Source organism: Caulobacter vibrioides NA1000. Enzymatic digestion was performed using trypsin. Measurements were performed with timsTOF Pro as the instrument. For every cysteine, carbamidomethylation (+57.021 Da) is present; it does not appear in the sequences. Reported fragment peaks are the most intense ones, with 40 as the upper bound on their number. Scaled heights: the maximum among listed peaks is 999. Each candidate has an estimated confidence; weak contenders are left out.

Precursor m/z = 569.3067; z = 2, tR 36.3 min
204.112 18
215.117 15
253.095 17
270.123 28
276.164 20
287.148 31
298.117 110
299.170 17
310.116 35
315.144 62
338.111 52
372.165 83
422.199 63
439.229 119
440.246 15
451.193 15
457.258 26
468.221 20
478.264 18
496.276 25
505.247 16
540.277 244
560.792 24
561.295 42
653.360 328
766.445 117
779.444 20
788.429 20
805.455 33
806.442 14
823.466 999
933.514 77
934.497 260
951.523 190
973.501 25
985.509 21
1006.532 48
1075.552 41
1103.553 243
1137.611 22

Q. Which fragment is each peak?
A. 276.164 -> y2, 439.229 -> y3, 540.277 -> y4, 653.360 -> y5, 766.445 -> y6, 823.466 -> y7, 951.523 -> y8, 315.144 -> b2, 372.165 -> b3, 422.199 -> y3-NH3, 805.455 -> y7-H2O, 806.442 -> y7-NH3, 933.514 -> y8-H2O, 934.497 -> y8-NH3, 298.117 -> b2-NH3, 468.221 -> b4-NH3, 287.148 -> a2, 560.792 -> parent-NH3^2, 299.170 -> internal-QGL

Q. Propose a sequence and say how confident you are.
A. WQGLLTYTR
Match probability: 0.99

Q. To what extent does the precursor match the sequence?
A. m/z calculated: 569.3062. Resulting error: +0.9 ppm.

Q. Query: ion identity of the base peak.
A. m/z 823.466, ion y7, the last 7 residues (GLLTYTR), charge 1+.